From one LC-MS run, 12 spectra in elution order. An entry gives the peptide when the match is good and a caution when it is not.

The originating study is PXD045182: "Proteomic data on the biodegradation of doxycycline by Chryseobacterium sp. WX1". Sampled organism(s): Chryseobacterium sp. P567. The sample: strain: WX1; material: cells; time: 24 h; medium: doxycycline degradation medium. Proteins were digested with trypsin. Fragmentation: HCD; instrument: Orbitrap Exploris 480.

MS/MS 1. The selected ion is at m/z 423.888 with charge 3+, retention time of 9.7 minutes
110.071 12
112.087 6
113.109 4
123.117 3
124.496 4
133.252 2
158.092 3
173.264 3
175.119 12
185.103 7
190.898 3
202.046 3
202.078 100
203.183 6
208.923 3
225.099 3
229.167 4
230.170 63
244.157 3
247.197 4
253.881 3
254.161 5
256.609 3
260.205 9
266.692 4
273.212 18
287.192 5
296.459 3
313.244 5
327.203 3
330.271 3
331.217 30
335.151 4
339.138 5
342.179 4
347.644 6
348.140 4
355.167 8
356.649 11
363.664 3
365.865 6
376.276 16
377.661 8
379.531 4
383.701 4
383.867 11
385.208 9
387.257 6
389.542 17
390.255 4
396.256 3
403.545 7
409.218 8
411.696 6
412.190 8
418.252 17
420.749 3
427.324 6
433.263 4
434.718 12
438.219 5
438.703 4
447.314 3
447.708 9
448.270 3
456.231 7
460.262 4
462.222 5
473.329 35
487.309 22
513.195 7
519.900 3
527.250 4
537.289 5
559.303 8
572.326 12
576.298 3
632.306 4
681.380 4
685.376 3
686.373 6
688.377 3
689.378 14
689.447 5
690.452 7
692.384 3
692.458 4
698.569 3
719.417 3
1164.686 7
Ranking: not identified

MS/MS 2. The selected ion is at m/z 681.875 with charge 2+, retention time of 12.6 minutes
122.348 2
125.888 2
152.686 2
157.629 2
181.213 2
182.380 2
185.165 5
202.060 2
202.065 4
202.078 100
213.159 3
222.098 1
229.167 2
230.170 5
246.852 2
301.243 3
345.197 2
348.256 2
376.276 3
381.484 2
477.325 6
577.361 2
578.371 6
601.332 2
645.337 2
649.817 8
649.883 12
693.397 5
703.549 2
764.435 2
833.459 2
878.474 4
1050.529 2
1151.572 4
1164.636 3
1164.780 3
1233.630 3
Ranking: unassigned

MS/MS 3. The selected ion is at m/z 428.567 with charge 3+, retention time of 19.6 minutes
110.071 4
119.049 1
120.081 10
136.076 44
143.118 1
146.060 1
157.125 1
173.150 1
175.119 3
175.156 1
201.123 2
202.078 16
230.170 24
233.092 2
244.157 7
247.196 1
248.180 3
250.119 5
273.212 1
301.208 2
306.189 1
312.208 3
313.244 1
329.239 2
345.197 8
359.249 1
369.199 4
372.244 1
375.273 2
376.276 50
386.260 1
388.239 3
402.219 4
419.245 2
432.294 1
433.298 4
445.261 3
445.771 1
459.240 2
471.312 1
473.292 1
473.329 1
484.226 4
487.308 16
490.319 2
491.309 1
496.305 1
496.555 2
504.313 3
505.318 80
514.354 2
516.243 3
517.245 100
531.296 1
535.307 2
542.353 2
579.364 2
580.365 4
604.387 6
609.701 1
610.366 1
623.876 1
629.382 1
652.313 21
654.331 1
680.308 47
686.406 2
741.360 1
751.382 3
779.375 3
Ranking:
1. [TMT6plex]-DGDYVEK[TMT6plex] (probable, 90%)
Annotation: 136.076: imm(Y), 230.170: tag ion, 244.157: y2-18^2, 345.197: b1, 359.249: y1-17, 376.276: y1, 402.219: b2, 487.308: y2-18, 505.318: y2, 517.245: b3, 604.387: y3, 652.313: a4, 680.308: b4, 751.382: a5, 779.375: b5

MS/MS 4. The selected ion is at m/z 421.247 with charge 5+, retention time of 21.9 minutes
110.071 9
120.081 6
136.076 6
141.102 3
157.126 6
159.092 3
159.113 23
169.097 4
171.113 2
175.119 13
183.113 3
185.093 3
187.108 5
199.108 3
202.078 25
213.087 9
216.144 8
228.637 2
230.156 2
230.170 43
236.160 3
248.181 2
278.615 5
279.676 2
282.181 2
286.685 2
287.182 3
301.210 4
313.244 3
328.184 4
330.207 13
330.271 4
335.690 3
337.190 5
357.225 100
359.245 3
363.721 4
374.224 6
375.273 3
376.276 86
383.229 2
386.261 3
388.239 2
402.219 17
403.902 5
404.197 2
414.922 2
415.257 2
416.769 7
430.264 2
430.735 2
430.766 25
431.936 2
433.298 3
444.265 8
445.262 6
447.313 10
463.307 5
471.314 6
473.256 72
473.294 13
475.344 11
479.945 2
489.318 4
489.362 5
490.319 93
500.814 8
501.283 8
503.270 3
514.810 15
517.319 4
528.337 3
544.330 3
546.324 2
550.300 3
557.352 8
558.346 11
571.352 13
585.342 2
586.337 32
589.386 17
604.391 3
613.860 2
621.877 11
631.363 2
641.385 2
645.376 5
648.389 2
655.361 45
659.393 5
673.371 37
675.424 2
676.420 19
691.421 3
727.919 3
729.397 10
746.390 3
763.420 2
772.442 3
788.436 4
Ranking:
1. [TMT6plex]-SGEK[TMT6plex]PALTPDSNAK[TMT6plex] (probable, 95%)
Annotation: 230.170: tag ion, 374.224: b2, 376.276: y1, 430.735: y6^2, 430.766: b4^2, 447.313: y2, 503.270: b3, 514.810: b6^2, 544.330: y3-17, 571.352: b7^2, 621.877: b8^2, 631.363: y4-17, 648.389: y4, 727.919: b10^2, 746.390: y5-17, 763.420: y5
Probable second peptide in the scan: [TMT6plex]-QLTSEVK[TMT6plex], 3+, precursor 421.60. Ions: 471.314: b2, 475.344: y2, 604.391: y3, 659.393: b4, 691.421: y4, 788.436: b5

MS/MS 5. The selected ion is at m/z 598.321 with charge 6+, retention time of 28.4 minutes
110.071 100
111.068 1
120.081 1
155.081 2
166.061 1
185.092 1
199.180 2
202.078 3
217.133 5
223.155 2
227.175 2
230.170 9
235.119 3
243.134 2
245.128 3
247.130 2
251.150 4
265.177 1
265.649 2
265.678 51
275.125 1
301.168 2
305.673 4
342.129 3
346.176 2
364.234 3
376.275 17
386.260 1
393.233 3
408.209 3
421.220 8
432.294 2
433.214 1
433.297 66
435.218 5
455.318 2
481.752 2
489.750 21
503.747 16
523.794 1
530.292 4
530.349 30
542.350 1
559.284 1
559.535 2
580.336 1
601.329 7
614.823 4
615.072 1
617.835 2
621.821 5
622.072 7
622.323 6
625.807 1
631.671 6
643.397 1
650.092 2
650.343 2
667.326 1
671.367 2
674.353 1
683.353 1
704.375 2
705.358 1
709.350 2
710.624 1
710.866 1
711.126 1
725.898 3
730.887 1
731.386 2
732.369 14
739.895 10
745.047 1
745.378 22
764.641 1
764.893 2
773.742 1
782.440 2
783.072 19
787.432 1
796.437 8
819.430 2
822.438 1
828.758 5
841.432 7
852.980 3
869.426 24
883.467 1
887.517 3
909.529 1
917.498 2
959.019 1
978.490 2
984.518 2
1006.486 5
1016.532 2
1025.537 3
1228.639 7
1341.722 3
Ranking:
1. [TMT6plex]-YHAMHHPFTSPK[TMT6plex]PEDIHLLETDPGK[TMT6plex] (uncertain, 50%)
2. [TMT6plex]-YHAMHHPFTSPK[TMT6plex]PEDIHLIETDPGK[TMT6plex] (uncertain, 50%)
I/L variants: identical fragment masses.
Annotation, taking the likeliest candidate: 110.071: imm(H), 120.081: imm(F), 155.081: int PG, 185.092: int SP, 199.180: int LL-28, 217.133: int PF-28, 223.155: int IH-28, 227.175: int LL, 230.170: tag ion, 235.119: int HP, 243.134: int LE, 245.128: int PF, 247.130: int HH-28, 251.150: int IH, 265.649: b2^2, 265.678: y3^2, 275.125: int HH, 301.168: b3^2, 342.129: int PED, 346.176: int PFT, 364.234: int IHL, 376.275: y1, 393.233: b1, 433.297: y2, 435.218: b5^2, 455.318: int PK[TMT6plex], 503.747: b6^2, 530.292: b2, 530.349: y3, 542.350: int SPK[TMT6plex], 601.329: b3, 625.807: b8^2, 631.671: b12^3, 643.397: int TSPK[TMT6plex], 667.326: b9-18^2, 704.375: a4, 705.358: int PEDIHL, 732.369: b4, 745.378: b15^3, 783.072: b16^3, 796.437: int PK[TMT6plex]PED, 828.758: b17^3, 841.432: a5, 869.426: b5, 887.517: int PFTSPK[TMT6plex], 909.529: int PK[TMT6plex]PEDI, 978.490: a6, 1006.486: b6

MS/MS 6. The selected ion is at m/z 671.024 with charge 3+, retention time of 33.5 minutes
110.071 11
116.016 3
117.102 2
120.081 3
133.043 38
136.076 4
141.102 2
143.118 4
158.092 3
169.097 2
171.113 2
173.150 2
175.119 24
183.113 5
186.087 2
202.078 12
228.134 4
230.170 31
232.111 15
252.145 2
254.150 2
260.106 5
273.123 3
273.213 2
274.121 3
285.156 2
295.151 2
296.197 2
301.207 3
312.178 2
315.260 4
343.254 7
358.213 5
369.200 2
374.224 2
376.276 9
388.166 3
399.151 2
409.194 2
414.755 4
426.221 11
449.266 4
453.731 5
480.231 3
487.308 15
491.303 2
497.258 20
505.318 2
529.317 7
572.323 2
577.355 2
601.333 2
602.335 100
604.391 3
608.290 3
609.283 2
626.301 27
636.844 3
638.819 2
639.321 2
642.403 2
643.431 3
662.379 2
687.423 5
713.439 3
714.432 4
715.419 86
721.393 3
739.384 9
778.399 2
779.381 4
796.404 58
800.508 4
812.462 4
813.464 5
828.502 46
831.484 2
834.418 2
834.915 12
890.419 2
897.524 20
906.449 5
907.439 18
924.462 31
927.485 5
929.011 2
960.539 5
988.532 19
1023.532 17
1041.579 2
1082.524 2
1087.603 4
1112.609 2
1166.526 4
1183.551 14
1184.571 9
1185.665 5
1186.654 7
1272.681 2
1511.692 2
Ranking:
1. [TMT6plex]-SGIDIIC[Carbamidomethyl]VQGIEAGGHR (secure, 99%)
Annotation: 110.071: imm(H), 133.043: imm(C(cam)), 143.118: int GI-28, 158.092: y1-17, 171.113: int GI, 175.119: y1, 186.087: int QG, 228.134: int VQ, 230.170: tag ion, 232.111: int C[Carbamidomethyl]V-28, 260.106: int C[Carbamidomethyl]V, 274.121: int IC[Carbamidomethyl], 285.156: int VQG, 295.151: y2-17, 312.178: y2, 369.200: y3, 374.224: b2, 388.166: int C[Carbamidomethyl]VQ, 409.194: y4-17, 426.221: y4, 453.731: y9-18^2, 480.231: y5-17, 487.308: b3, 497.258: y5, 602.335: b4, 608.290: y6-18, 626.301: y6, 687.423: a5, 715.419: b5, 739.384: y7, 778.399: y8-18, 779.381: y8-17, 796.404: y8, 800.508: a6, 828.502: b6, 906.449: y9-18, 907.439: y9-17, 924.462: y9, 960.539: a7, 988.532: b7, 1023.532: y10, 1087.603: b8, 1272.681: b10

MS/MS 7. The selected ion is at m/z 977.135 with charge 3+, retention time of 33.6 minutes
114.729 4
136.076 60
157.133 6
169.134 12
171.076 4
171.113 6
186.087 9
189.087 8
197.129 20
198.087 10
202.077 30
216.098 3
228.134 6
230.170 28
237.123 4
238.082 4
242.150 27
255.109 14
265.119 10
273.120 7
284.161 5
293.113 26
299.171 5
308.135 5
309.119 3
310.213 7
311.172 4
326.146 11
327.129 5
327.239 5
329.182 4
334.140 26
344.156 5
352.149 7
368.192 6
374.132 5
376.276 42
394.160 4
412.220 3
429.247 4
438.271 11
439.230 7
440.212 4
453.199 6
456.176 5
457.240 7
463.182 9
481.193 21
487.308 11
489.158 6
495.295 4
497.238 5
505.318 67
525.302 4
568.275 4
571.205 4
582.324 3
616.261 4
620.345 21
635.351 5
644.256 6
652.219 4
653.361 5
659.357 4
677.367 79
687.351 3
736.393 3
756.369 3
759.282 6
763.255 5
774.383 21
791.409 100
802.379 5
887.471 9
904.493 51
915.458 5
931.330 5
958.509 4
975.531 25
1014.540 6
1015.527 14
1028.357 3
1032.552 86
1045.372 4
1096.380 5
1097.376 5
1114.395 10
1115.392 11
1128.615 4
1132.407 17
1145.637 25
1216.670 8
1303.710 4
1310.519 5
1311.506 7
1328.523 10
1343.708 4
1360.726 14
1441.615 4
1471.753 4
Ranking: unassigned

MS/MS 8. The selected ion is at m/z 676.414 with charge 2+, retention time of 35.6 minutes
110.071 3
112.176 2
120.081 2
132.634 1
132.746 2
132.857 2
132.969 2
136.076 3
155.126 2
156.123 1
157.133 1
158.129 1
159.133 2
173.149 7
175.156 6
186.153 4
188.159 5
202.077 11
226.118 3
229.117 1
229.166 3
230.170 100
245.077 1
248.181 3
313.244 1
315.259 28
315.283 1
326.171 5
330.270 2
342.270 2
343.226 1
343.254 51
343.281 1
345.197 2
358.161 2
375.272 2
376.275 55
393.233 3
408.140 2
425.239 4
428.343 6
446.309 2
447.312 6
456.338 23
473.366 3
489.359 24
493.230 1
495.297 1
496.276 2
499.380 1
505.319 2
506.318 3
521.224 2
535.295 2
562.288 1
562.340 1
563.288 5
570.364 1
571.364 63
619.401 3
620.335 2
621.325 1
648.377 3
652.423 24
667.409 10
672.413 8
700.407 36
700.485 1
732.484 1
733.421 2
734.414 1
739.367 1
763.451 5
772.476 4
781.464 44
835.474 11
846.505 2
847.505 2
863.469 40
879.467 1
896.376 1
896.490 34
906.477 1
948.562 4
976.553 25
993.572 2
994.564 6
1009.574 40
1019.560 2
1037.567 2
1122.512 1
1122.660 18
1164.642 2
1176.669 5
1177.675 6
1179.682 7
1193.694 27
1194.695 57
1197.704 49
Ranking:
1. [TMT6plex]-LIDEYIK[TMT6plex] (probable, 90%)
Annotation: 136.076: imm(Y), 229.117: int ID, 230.170: tag ion, 245.077: int DE, 315.259: a1, 343.254: b1, 358.161: int IDE, 376.275: y1, 408.140: int DEY, 428.343: a2, 456.338: b2, 489.359: y2, 521.224: int IDEY, 571.364: b3, 652.423: y3, 667.409: precursor-18^2, 672.413: a4, 700.407: b4, 763.451: y4-18, 781.464: y4, 835.474: a5, 863.469: b5, 879.467: y5-17, 896.490: y5, 948.562: a6, 976.553: b6, 1009.574: y6

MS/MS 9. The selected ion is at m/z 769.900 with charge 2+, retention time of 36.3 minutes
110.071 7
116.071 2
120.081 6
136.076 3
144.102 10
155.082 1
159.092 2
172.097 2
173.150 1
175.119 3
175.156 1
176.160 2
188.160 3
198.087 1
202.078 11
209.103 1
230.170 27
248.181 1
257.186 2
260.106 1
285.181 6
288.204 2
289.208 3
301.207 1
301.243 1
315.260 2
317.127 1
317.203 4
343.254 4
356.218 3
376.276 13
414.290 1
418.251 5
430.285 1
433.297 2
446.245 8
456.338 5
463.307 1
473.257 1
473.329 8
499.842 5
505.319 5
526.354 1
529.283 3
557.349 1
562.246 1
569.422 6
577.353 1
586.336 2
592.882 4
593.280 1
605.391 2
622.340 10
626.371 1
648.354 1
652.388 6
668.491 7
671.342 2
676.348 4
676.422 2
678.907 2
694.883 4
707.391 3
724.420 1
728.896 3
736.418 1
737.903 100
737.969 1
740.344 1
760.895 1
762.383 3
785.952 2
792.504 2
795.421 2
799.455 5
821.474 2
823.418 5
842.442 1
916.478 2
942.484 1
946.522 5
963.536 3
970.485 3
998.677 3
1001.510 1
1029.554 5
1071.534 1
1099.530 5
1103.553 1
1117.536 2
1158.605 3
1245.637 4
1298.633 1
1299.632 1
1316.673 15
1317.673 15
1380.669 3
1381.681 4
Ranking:
1. [TMT6plex]-SEM[Oxidation]FFFEK[TMT6plex] (probable, 90%)
Annotation: 120.081: imm(F), 230.170: tag ion, 289.208: a1, 317.203: b1, 376.276: y1, 418.251: a2, 446.245: b2, 505.319: y2, 529.283: b3-64, 593.280: b3, 652.388: y3, 676.348: b4-64, 737.903: precursor-64^2, 740.344: b4, 760.895: precursor-18^2, 799.455: y4, 823.418: b5-64, 946.522: y5, 970.485: b6-64, 1029.554: y6-64, 1099.530: b7-64, 1158.605: y7-64

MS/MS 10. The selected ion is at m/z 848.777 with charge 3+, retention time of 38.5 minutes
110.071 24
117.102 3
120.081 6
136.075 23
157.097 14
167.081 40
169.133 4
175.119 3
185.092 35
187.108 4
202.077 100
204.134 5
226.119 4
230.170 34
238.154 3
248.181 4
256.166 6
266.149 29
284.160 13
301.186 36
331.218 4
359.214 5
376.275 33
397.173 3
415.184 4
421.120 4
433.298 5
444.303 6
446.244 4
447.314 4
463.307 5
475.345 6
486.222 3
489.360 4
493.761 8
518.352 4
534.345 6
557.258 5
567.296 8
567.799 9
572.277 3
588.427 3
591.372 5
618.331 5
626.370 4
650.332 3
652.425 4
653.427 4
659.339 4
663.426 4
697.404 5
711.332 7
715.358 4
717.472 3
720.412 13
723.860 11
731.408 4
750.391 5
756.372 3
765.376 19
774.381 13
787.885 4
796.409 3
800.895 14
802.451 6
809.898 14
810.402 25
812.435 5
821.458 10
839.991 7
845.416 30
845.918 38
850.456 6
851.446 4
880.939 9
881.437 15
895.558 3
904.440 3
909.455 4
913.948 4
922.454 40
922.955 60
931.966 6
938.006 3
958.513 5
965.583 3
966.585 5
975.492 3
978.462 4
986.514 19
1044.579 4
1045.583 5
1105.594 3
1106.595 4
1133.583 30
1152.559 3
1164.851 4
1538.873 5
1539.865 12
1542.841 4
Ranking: unknown

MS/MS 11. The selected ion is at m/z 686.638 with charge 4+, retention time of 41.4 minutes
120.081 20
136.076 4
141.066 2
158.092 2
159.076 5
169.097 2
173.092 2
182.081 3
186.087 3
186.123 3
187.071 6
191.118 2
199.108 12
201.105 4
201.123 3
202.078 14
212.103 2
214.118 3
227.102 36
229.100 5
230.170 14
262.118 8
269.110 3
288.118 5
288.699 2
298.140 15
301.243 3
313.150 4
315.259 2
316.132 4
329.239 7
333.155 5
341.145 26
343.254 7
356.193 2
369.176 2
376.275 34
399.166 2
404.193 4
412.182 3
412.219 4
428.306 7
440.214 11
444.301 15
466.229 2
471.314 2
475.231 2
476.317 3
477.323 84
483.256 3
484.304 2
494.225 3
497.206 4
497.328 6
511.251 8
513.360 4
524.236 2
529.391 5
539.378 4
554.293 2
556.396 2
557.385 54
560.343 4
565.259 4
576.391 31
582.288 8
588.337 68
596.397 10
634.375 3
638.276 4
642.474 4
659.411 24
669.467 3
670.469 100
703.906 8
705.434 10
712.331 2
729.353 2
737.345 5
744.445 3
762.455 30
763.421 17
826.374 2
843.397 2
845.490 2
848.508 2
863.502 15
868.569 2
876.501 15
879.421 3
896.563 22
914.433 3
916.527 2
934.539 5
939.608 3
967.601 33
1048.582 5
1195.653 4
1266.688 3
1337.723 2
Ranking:
1. [TMT6plex]-ITIIPEAPENVAAFNATGEVTK[TMT6plex] (secure, 99%)
Annotation: 120.081: imm(F), 141.066: int TG-18, 158.092: int NA-28, 159.076: int TG, 169.097: int AP, 173.092: int AT, 186.087: int NA, 186.123: int NV-28, 187.071: int GE, 199.108: int PE-28, 201.123: int VT, 214.118: int NV, 227.102: int PE, 230.170: tag ion, 262.118: int FN, 288.118: int TGE, 288.699: y3^2, 298.140: int PEA, 315.259: a1, 333.155: int AFN, 341.145: int PEN, 343.254: b1, 356.193: int NVAA, 376.275: y1, 404.193: int AAFN, 412.182: int APEN, 440.214: int PENV, 444.301: b2, 477.323: y2, 511.251: int PENVA, 524.236: int PEAPE, 529.391: a3, 539.378: b3-18, 557.385: b3, 576.391: y3, 582.288: int PENVAA, 638.276: int PEAPEN, 642.474: a4, 670.469: b4, 705.434: y4, 744.445: y5-18, 762.455: y5, 845.490: y6-18, 863.502: y6, 868.569: a6, 896.563: b6, 916.527: y7-18, 934.539: y7, 939.608: a7, 967.601: b7, 1048.582: y8, 1195.653: y9, 1266.688: y10, 1337.723: y11

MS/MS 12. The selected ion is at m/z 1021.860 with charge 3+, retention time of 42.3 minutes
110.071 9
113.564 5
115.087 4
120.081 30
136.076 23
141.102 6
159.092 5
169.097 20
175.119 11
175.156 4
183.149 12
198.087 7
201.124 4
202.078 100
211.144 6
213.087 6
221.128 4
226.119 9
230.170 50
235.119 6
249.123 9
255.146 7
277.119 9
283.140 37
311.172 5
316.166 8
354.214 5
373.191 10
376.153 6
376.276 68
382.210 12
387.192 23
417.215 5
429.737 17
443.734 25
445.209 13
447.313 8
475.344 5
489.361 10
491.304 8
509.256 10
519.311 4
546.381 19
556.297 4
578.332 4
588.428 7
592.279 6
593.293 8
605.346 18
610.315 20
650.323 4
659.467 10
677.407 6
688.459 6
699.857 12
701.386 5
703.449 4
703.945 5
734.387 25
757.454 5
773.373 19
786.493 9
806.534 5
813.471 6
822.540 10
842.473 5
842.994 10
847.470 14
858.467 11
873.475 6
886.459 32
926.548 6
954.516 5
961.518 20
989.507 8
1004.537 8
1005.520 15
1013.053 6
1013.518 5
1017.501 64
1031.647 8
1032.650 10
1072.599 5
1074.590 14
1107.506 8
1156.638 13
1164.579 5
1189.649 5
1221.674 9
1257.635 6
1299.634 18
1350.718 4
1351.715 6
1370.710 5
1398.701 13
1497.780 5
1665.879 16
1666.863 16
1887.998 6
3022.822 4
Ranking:
1. [TMT6plex]-AHGDYIMPANVPAFEFLNLENDK[TMT6plex] (secure, 99%)
Annotation: 110.071: imm(H), 120.081: imm(F), 136.076: imm(Y), 141.102: int PA-28, 169.097: int PA, 230.170: tag ion, 249.123: int FE-28, 277.119: int FE, 283.140: int PAN, 311.172: int NVP, 316.166: int PAF, 376.276: y1, 382.210: int PANV, 387.192: b5^2, 443.734: b6^2, 445.209: int PAFE, 491.304: y2, 509.256: b7^2, 592.279: int PAFEF, 593.293: b9^2, 605.346: y3, 610.315: b4, 650.323: b10^2, 699.857: b11^2, 734.387: y4, 773.373: b5, 847.470: y5, 858.467: a6, 886.459: b6, 961.518: y6, 989.507: a7, 1017.501: b7, 1074.590: y7, 1221.674: y8, 1299.634: b10, 1350.718: y9, 1351.715: y9+i, 1370.710: a11, 1398.701: b11, 1497.780: y10, 1665.879: y12